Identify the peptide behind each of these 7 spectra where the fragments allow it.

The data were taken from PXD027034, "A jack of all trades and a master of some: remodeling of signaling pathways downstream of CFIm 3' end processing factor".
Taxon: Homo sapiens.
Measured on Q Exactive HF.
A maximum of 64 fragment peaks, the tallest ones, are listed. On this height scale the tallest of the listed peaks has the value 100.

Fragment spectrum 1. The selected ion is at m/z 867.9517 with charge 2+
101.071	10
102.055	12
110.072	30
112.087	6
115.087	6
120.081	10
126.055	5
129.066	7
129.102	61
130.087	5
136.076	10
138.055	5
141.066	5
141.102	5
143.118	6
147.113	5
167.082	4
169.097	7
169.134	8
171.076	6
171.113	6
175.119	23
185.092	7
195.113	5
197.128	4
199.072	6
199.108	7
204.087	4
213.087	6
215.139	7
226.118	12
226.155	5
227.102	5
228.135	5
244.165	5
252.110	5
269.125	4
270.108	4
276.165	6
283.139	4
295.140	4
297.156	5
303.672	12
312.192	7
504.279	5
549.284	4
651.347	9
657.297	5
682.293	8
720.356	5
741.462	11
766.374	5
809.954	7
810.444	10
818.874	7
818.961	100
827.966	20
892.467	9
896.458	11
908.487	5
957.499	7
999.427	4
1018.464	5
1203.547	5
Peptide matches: no reliable match

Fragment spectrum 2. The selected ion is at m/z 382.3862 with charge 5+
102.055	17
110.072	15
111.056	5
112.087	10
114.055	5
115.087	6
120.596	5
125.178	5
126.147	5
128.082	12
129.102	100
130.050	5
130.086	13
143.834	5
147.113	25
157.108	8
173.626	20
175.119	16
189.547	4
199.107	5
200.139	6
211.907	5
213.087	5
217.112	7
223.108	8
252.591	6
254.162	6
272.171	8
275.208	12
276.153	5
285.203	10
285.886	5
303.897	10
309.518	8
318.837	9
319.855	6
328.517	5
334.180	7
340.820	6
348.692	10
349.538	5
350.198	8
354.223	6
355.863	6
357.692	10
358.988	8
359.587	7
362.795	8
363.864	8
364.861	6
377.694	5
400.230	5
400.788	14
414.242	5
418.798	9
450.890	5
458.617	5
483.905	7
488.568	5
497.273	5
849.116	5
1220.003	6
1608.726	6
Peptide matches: no confident match

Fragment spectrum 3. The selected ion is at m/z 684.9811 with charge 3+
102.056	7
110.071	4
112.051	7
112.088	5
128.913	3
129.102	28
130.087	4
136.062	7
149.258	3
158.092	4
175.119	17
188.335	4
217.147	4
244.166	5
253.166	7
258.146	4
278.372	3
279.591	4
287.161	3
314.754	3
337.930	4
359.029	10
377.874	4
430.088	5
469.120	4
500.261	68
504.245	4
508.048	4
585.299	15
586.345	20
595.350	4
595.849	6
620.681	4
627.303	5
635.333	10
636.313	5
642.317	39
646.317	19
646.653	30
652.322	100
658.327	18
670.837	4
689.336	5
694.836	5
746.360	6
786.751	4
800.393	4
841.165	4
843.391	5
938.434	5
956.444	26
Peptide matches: unassigned

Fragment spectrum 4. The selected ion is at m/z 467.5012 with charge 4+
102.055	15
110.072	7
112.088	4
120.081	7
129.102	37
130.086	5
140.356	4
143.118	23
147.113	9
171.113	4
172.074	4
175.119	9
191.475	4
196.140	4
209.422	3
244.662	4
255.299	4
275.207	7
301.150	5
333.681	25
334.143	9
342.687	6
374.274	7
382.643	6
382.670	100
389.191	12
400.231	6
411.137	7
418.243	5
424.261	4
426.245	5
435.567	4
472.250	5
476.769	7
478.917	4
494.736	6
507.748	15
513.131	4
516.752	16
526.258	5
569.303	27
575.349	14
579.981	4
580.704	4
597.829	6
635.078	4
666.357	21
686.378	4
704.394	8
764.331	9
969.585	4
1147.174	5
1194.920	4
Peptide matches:
1) SRS[Phospho]PLRATTLESNVKK (favoured, 70%)
2) S[Phospho]RSPLRATTLESNVKK (outside chance, 25%)
Interpreted peaks, assuming the first:
147.113  y1
275.207  y2
374.274  y3
244.662  y4++
575.349  y5
704.394  y6
411.137  b3
389.191  b6++
129.102  y1-H2O
130.086  y1-NH3
686.378  y6-H2O
426.245  b8-H3PO4++
476.769  b9-H3PO4++
516.752  b9-H2O++
597.829  b11-H3PO4++
301.150  internal SNV
102.055  immonium E
112.088  immonium R-NH3

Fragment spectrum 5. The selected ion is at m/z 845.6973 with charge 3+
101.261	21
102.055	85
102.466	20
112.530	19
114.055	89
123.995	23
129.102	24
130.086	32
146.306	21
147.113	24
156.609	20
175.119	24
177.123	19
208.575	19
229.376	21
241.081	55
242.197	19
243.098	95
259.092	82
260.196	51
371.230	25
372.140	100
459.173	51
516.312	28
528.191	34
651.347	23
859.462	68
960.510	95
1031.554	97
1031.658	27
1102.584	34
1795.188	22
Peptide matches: not identified

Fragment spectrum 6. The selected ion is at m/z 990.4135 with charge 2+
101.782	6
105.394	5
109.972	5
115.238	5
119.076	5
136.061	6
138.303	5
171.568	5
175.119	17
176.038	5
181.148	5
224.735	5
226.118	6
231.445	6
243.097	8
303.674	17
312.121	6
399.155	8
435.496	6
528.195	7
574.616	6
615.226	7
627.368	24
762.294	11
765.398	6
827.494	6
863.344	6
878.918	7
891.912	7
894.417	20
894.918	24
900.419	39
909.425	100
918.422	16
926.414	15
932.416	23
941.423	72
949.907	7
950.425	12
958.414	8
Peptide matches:
1) [Acetyl]-AESSESFTM[Oxidation]ASS[Phospho]PAQRR (outside chance, 30%)
2) [Acetyl]-AESSES[Phospho]FTM[Oxidation]ASSPAQRR (outside chance, 5%)
3) [Acetyl]-AESSESFTM[Oxidation]AS[Phospho]SPAQRR (outside chance, 5%)
4) [Acetyl]-AES[Phospho]SESFTM[Oxidation]ASSPAQRR (outside chance, 5%)
Interpreted peaks, assuming the first:
175.119  y1
627.368  y5
243.097  b2
312.121  b3-H2O
399.155  b4-H2O
528.195  b5-H2O
615.226  b6-H2O
762.294  b7-H2O
863.344  b8-H2O
941.423  precursor-H3PO4++
958.414  precursor-CH4SO++

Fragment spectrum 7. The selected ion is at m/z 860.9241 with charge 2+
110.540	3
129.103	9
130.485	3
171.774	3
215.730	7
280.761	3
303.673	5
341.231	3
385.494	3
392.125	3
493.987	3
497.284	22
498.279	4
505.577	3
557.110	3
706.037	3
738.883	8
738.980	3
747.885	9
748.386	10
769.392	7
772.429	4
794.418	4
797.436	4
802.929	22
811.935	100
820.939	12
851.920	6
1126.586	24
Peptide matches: unknown